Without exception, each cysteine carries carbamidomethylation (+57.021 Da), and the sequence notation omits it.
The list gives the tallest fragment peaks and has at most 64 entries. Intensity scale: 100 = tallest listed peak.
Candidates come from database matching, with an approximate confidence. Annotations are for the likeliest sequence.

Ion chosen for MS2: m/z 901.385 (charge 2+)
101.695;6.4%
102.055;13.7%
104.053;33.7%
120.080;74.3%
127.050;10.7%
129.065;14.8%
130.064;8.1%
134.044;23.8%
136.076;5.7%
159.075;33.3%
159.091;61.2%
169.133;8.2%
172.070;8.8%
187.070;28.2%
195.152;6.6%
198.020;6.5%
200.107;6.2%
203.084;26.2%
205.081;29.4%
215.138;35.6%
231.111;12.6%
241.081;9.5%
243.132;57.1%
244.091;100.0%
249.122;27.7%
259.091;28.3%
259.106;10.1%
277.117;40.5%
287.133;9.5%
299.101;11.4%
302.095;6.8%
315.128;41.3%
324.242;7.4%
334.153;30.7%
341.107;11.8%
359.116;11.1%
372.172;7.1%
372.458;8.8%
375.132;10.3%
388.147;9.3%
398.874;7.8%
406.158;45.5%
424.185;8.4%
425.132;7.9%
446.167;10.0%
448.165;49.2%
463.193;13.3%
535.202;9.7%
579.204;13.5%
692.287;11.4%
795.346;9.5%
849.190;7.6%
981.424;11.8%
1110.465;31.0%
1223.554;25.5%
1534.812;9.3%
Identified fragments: y1 at 134.044 | y2 at 205.081 | y5 at 448.165 | y6 at 579.204 | y7 at 692.287 | b2 at 243.132 | b6 at 795.346 | b7 at 981.424 | b8 at 1110.465 | b9 at 1223.554 | y2-H2O at 187.070 | y3-H2O at 302.095 | y4-H2O at 359.116 | a2 at 215.138 | int(AG) at 129.065 | int(MA) at 203.084 | int(EE-H2O) at 241.081 | int(AGD) at 244.091 | int(EF-CO) at 249.122 | int(EE) at 259.091 | int(EF-H2O) at 259.106 | int(EF) at 277.117 | int(AGDA) at 315.128 | int(FW) at 334.153 | int(MAGD) at 375.132 | int(EFE-H2O) at 388.147 | int(EFE) at 406.158 | int(EFW) at 463.193 | int(EFEE) at 535.202 | Imm-E at 102.055 | Imm-M at 104.053 | Imm-F at 120.080 | Imm-W at 159.091
First choice: IEFEEFWELMAGDAD - confident
Elemental formula: C82H112N16O28S | Intensity explained: 81% | Bonds covered: 8 of 14 | From protein: BMA-PAT-10, isoform c (Bma-pat-10, A0A1I9G673) | Residues: 165-179 | Protein's organism: Brugia malayi | Neutral mass: 1800.755 Da | Residues whose order the peaks leave open: I1-E2, F3-F6, A11-D13

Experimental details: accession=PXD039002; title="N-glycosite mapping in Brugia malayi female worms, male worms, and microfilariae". Source species: Brugia malayi. Sample conditions: material: whole worms; time: adult female; treatment: PNGase F deglycosylation in 18O water; extract: total tryptic peptides (no enrichment). Protein digestion was performed with trypsin. Spectra were recorded on Q Exactive using HCD fragmentation.